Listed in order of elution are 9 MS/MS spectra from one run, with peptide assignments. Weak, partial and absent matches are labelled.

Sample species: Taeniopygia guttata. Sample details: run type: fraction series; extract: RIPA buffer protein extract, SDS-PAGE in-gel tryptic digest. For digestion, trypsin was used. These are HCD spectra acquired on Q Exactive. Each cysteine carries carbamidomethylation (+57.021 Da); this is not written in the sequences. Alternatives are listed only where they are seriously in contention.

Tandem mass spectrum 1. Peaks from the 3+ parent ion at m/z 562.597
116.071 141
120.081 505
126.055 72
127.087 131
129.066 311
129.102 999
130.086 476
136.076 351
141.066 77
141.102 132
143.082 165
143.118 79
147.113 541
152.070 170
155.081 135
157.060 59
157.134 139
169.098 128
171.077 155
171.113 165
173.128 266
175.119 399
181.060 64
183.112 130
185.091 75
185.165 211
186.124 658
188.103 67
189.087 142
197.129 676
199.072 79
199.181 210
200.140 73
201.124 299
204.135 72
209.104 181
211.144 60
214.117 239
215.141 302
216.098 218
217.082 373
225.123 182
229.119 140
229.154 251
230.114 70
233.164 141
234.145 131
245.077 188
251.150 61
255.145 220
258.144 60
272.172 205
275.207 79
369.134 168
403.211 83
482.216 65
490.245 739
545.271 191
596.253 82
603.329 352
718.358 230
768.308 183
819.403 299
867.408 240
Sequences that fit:
1) AHCLNN[Deamidated]GVTDISMPR (confidence 80%)
2) AHCLN[Deamidated]NGVTDISMPR (confidence 10%)
Source protein: ADP-ribose glycohydrolase OARD1 (OARD1, H0YUB7); Location: 138-152; Measured neutral mass: 1684.769 Da
Labelled peaks, taking the likeliest candidate: y1 at 175.12 | b2 at 209.10 | y2-NH3 at 255.15 | int GVT at 258.14 | y2 at 272.17 | b3 at 369.13 | y3 at 403.21 | b4 at 482.22 | y4 at 490.25 | y5 at 603.33 | y6 at 718.36 | b7 at 768.31 | y7 at 819.40

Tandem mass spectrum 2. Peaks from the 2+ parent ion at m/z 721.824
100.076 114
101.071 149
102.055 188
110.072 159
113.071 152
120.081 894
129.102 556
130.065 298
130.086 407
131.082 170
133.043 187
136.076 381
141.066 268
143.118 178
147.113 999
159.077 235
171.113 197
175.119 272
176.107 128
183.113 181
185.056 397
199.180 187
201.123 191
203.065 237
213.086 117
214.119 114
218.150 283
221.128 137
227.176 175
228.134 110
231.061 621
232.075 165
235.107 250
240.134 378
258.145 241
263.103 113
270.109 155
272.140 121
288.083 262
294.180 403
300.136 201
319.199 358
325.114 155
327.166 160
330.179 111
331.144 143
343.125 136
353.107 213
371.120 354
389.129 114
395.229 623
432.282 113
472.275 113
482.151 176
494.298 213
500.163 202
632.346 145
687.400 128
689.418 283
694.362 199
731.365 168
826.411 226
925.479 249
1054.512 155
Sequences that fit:
1) DDGTEVNW[Dioxidation]VTFK (confidence 90%)
Chemical formula: C63H91N15O24; Explained intensity: 44%; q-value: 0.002; Source protein: Coactosin-like protein (COTL1, A0A674HIF9); Location: 308-319; Measured neutral mass: 1441.633 Da
Labelled peaks: Imm-E at 102.06 | Imm-F at 120.08 | y1-H2O at 129.10 | y1-NH3 at 130.09 | y1 at 147.11 | a2 at 203.07 | b2 at 231.06 | b3 at 288.08 | y2 at 294.18 | b4-H2O at 371.12 | b4 at 389.13 | y3 at 395.23 | y4 at 494.30 | b5-H2O at 500.16 | y5-H2O at 694.36 | y6 at 826.41 | y7 at 925.48 | y8 at 1054.51

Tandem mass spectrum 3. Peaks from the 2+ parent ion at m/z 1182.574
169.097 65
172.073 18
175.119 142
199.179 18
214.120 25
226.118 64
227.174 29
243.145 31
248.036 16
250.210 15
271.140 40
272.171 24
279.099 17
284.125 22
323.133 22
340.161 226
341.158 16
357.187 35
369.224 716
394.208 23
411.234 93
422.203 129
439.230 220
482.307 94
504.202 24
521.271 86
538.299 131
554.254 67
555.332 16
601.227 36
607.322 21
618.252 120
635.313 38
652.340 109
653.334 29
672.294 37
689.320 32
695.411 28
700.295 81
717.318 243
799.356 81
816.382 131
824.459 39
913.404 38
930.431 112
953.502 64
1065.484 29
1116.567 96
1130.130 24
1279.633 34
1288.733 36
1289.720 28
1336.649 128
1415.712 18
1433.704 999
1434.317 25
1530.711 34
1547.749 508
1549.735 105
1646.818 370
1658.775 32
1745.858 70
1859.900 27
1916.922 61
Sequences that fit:
1) YDPAGNVVNPGYYEENVLPPR as its M+1 isotope (confidence 99%)
Chemical formula: C107H155N27O34; Explained intensity: 82%; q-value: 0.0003; Source protein: Golgi-associated plant pathogenesis-related protein 1 (GLIPR2, H0ZEY4); Location: 153-173; Measured neutral mass: 2363.133 Da (M+1 peak)
Labelled peaks: int PA at 169.10 | int GN at 172.07 | y1 at 175.12 | int NV at 214.12 | int PAG at 226.12 | int GNV at 271.14 | y2 at 272.17 | b2 at 279.10 | int DPA at 284.13 | int PAGN at 340.16 | y3 at 369.22 | int PAGNV at 439.23 | y4 at 482.31 | b5 at 504.20 | int PAGNVV at 538.30 | b6-NH3 at 601.23 | b6 at 618.25 | a7 at 689.32 | y6 at 695.41 | b7-NH3 at 700.30 | b7 at 717.32 | b8-NH3 at 799.36 | b8 at 816.38 | y7 at 824.46 | b9-NH3 at 913.40 | b9 at 930.43 | y8 at 953.50 | y9 at 1116.57 | y10 at 1279.63 | y11 at 1336.65 | y12-H2O at 1415.71 | y12 at 1433.70 | y13-NH3 at 1530.71 | y13 at 1547.75 | y14 at 1646.82 | y15 at 1745.86 | y16 at 1859.90 | y17 at 1916.92

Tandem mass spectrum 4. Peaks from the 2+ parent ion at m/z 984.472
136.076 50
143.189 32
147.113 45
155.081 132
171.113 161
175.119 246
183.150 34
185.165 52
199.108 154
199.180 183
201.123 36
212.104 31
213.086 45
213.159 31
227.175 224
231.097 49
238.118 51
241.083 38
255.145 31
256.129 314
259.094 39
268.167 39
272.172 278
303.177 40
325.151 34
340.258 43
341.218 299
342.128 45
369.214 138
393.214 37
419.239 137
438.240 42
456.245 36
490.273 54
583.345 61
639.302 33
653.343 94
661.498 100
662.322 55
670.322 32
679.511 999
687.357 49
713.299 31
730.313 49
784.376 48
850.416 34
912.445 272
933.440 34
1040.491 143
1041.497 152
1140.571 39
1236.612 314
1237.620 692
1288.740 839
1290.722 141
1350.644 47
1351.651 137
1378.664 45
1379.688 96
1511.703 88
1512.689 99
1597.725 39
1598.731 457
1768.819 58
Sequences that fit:
1) TPGISCNPVQ[Deamidated]GAMYAFPR as its M+1 isotope (confidence 50%)
2) TPGISCNPVQGAMYAFPR as its M+2 isotope (confidence 25%)
3) TPGISCN[Deamidated]PVQGAMYAFPR as its M+1 isotope (confidence 15%)
Deamidation and a 13C precursor both add about 1 Da.
Source protein: Alanine aminotransferase 1 (LOC121469315, A0A674HH13); Location: 397-414; Measured neutral mass: 1966.929 Da (M+1 peak)
Labelled peaks, taking the likeliest candidate: Imm-Y at 136.08 | int PG at 155.08 | a2 at 171.11 | y1 at 175.12 | b2 at 199.11 | int IS at 201.12 | int NP at 212.10 | b3-H2O at 238.12 | y2-NH3 at 255.15 | b3 at 256.13 | int PGI at 268.17 | y2 at 272.17 | a4 at 341.22 | b4 at 369.21 | y3 at 419.24 | b5-H2O at 438.24 | b5 at 456.25 | y4 at 490.27 | y5 at 653.34 | b7-NH3 at 713.30 | b7 at 730.31 | y6 at 784.38 | y8 at 912.45 | y17^2+ at 933.44 | y9 at 1041.50 | y10 at 1140.57 | y11 at 1237.62 | y12 at 1351.65 | y13 at 1511.70 | y14 at 1598.73 | y16 at 1768.82

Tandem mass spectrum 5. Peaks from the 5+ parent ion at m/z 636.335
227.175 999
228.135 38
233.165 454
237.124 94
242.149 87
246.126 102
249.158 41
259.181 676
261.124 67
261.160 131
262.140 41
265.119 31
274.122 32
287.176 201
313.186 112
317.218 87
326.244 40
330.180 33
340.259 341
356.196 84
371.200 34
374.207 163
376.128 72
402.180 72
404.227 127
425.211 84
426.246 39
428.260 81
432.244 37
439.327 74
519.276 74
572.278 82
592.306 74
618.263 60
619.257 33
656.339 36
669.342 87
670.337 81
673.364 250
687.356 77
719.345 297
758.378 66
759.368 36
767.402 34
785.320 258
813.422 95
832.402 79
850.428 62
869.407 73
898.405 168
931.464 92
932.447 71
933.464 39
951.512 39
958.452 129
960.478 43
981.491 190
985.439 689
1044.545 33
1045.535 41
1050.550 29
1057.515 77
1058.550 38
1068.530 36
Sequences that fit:
1) FLSQCLQVTLATRLGKEYSPEVHSAVDK as its M+1 isotope (confidence 85%)
2) something unlisted (confidence 15%)
Chemical formula: C140H226N38O44S; Explained intensity: 15%; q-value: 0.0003; Source protein: Hemoglobin alpha, subunit D (HBAD, B5FXM1); Location: 100-127; Measured neutral mass: 3176.639 Da (M+1 peak)
Labelled peaks: a2 at 233.17 | b2 at 261.16 | y2 at 262.14 | b3-H2O at 330.18 | y4 at 432.24 | y5 at 519.28 | b5-H2O at 618.26 | b5-NH3 at 619.26 | y6 at 656.34 | y21^3+ at 767.40 | y9 at 981.49 | y19^2+ at 1050.55 | y10 at 1068.53

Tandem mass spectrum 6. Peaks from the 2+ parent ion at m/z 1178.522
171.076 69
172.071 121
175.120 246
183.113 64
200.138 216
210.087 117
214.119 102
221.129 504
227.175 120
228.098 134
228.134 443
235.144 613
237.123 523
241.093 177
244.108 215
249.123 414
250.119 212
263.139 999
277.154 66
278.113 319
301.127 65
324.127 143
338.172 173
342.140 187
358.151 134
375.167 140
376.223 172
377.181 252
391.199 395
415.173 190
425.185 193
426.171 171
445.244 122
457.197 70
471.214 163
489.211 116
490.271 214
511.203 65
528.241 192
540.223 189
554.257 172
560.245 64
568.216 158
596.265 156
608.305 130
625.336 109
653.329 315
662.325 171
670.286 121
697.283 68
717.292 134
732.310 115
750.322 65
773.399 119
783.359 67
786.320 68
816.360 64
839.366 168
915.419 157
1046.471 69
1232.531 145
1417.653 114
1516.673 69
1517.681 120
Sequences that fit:
1) VYINYFDMN[Deamidated]AANVGWNGSTFA as its M+1 isotope (confidence 85%)
2) VYINYFDMNAAN[Deamidated]VGWNGSTFA as its M+1 isotope (confidence 5%)
Chemical formula: C108H147N25O33S; Explained intensity: 43%; Measured neutral mass: 2355.029 Da (M+1 peak)
Labelled peaks, taking the likeliest candidate: a2 at 235.14 | y2 at 237.12 | b2 at 263.14 | y3 at 338.17 | int GWN at 358.15 | b3 at 376.22 | int YIN at 391.20 | int GWNG at 415.17 | int NYF at 425.19 | b4 at 490.27 | int YINY at 554.26 | y6 at 596.27 | a5 at 625.34 | b5 at 653.33 | y8 at 839.37 | b7 at 915.42 | b8 at 1046.47 | b10 at 1232.53 | b13 at 1516.67 | b13 isotope at 1517.68

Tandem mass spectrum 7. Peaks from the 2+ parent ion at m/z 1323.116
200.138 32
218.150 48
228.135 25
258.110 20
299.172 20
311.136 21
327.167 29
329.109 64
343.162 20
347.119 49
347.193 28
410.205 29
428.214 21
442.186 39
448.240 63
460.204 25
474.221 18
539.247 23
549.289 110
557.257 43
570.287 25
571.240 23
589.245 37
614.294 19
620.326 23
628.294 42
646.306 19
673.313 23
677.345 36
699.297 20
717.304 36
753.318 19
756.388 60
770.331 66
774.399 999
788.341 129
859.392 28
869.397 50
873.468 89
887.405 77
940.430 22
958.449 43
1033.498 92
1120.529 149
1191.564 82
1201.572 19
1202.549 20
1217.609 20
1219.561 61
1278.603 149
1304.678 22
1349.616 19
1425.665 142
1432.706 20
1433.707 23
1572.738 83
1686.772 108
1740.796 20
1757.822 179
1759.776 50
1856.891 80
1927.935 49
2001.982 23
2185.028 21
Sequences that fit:
1) DSGSIEQAVANFFSASCVPGATTEAK as its M+1 isotope (confidence 99%)
Chemical formula: C112H174N30O42S; Explained intensity: 86%; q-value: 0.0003; Source protein: Ovotransferrin (TF, H0Z885); Location: 163-188; Measured neutral mass: 2644.217 Da (M+1 peak)
Labelled peaks: y2-H2O at 200.14 | y2 at 218.15 | int EQ at 258.11 | int QAV at 299.17 | int PGAT at 327.17 | b4-H2O at 329.11 | b4 at 347.12 | y3 at 347.19 | int EQAV at 428.21 | y4 at 448.24 | b5 at 460.20 | y5 at 549.29 | int PGATTE at 557.26 | b6-H2O at 571.24 | b6 at 589.25 | y6 at 620.33 | y7 at 677.35 | b7-H2O at 699.30 | b7 at 717.30 | y8-H2O at 756.39 | b8-H2O at 770.33 | y8 at 774.40 | b8 at 788.34 | b9-H2O at 869.40 | y9 at 873.47 | b9 at 887.41 | b10-H2O at 940.43 | b10 at 958.45 | y10 at 1033.50 | y11 at 1120.53 | y12 at 1191.56 | b12 at 1219.56 | y13 at 1278.60 | b13-NH3 at 1349.62 | y14 at 1425.67 | y15 at 1572.74 | y16 at 1686.77 | y17-NH3 at 1740.80 | y17 at 1757.82 | y18 at 1856.89 | y19 at 1927.94 | y21 at 2185.03

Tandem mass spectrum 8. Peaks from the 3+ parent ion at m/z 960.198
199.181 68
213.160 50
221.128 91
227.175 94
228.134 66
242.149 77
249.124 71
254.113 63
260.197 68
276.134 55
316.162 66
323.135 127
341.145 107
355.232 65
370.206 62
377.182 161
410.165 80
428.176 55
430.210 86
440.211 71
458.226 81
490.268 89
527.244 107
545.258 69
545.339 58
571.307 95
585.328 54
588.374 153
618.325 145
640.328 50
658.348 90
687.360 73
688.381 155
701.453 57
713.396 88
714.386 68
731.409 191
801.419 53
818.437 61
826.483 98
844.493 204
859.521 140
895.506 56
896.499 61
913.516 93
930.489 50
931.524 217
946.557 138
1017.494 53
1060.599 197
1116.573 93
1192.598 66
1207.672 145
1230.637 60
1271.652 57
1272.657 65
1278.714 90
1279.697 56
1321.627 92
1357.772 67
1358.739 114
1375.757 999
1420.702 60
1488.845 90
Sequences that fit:
1) TFQLQLLSPSSSVIPAFNSGTITQVIK as its M+2 isotope (confidence 99%)
Chemical formula: C131H214N32O40; Explained intensity: 72%; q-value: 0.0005; Source protein: AP-1 complex subunit gamma (AP1G1, A0A674GUF8); Location: 755-781; Measured neutral mass: 2877.572 Da (M+2 peak)
Labelled peaks: int LL-CO at 199.18 | int VI at 213.16 | a2 at 221.13 | int LL at 227.18 | int QV at 228.13 | int QL at 242.15 | b2 at 249.12 | y2 at 260.20 | int FQ at 276.13 | int LQL at 355.23 | int QLQ at 370.21 | b3 at 377.18 | int PAFN at 430.21 | int PSSSV at 458.23 | b4 at 490.27 | int PSSSVI at 571.31 | y5 at 588.37 | b5 at 618.33 | y13^2+ at 688.38 | y6 at 701.45 | b6-H2O at 713.40 | b6-NH3 at 714.39 | b6 at 731.41 | b7-H2O at 826.48 | b7 at 844.49 | y8 at 859.52 | b8-H2O at 913.52 | b8 at 931.52 | y9 at 946.56 | y10 at 1060.60 | y11 at 1207.67 | b12-H2O at 1271.65 | b12-NH3 at 1272.66 | y12 at 1278.71 | y13-NH3 at 1358.74 | y13 at 1375.76 | y14 at 1488.85

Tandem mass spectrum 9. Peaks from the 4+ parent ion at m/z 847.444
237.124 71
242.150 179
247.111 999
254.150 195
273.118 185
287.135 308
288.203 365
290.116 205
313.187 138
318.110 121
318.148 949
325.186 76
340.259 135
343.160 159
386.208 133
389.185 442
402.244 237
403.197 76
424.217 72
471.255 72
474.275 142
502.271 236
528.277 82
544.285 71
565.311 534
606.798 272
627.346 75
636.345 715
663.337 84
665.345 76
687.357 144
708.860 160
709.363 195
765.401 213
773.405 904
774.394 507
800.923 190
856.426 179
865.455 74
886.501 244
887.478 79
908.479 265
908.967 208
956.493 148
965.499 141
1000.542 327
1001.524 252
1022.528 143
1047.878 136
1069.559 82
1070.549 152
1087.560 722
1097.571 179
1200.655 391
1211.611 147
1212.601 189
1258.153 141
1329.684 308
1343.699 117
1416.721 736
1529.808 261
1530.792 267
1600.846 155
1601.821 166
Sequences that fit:
1) VM[Oxidation]AALSNAVKNLDNLSQ[Deamidated]ALSELSNLHAYNLR (confidence 55%)
2) VM[Oxidation]AALSNAVKNLDNLSQALSELSNLHAYNLR as its M+1 isotope (confidence 20%)
3) VM[Oxidation]AALSNAVKNLDN[Deamidated]LSQALSELSNLHAYNLR (confidence 10%)
Deamidation and a 13C precursor both add about 1 Da.
Source protein: Hemoglobin alpha, subunit D (HBAD, A0A674HCY7); Location: 62-92; Measured neutral mass: 3385.747 Da
Labelled peaks, taking the likeliest candidate: b2 at 247.11 | b3-CH4SO at 254.15 | int SNA at 273.12 | y2 at 288.20 | int M[Oxidation]AA at 290.12 | b3 at 318.15 | b4-CH4SO at 325.19 | int NLD at 343.16 | b4 at 389.19 | y3 at 402.24 | int M[Oxidation]AAL at 403.20 | int KNLD at 471.26 | a5 at 474.28 | b5 at 502.27 | y9^2+ at 544.29 | y4 at 565.31 | y5 at 636.35 | b13-H2O^2+ at 663.34 | y11^2+ at 665.35 | y12^2+ at 708.86 | y12^2+ isotope at 709.36 | y13^2+ at 765.40 | y6 at 773.41 | b8 at 774.39 | y14^2+ at 800.92 | b9-NH3 at 856.43 | y15^2+ at 865.46 | y7 at 886.50 | y16^2+ at 908.97 | y17-H2O^2+ at 956.49 | y17^2+ at 965.50 | y8 at 1000.54 | y18^2+ at 1022.53 | y9-H2O at 1069.56 | y9-NH3 at 1070.55 | y9 at 1087.56 | b11-H2O at 1097.57 | y10 at 1200.66 | y11 at 1329.68 | b13 at 1343.70 | y12 at 1416.72 | y13 at 1529.81 | y14 at 1600.85